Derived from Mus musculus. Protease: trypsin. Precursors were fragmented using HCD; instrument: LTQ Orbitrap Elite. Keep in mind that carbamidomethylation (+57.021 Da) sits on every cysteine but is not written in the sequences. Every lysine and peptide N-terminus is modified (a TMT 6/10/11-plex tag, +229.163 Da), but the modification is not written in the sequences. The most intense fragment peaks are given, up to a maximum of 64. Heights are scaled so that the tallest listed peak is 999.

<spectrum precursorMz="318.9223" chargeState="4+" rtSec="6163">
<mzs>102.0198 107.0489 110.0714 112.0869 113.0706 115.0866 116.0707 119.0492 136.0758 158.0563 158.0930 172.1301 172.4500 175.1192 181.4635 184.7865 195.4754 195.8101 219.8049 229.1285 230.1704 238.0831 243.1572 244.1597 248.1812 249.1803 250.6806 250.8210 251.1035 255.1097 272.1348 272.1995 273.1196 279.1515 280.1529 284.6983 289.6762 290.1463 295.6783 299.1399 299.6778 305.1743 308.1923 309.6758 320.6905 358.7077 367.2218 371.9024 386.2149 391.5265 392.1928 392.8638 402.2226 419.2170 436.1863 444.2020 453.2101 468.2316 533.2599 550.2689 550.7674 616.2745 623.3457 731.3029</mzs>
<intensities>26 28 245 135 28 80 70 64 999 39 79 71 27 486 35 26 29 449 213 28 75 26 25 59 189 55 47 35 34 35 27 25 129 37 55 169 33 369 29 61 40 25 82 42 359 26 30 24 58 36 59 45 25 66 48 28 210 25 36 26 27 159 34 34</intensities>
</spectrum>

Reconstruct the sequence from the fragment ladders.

The precursor m/z of 318.9223 at charge 4+ translates to a neutral mass of 1271.660 Da.

Reading from the C-terminal end, the y series starts at water plus a proton (19.018):
y1 175.1192: +156.1014 = R
y2 290.1463: +115.0271 = D
y3 453.2101: +163.0638 = Y
y4 616.2745: +163.0644 = Y
y5 731.3029: +115.0284 = D
From the last y ion up to MH+: 541.36 = possibly R + R, after taking off the terminal +229.16

The steps fix [gap 541.36]DYYDR, where a mass stands for residues that they leave open.

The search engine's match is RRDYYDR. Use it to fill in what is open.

541.36 Da is [TMT6plex]-RR, whose residues add up to 541.365.
The peptide's calculated mass is 1271.657 Da.

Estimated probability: 99%
Marked peaks:
Y immonium 136.0758
y1 175.1192
y2 290.1463
b3-NH3^2+ 320.6905
b3^3+ 219.8049
y3 453.2101
y4 616.2745
R-NH3 immonium 112.0869
y2-NH3 273.1196
y1-NH3 158.0930
whole tag 230.1704
y3-NH3 436.1863
b2^3+ 181.4635
y5 731.3029
y6^2+ 444.2020
y2-H2O 272.1348
b4-NH3^2+ 402.2226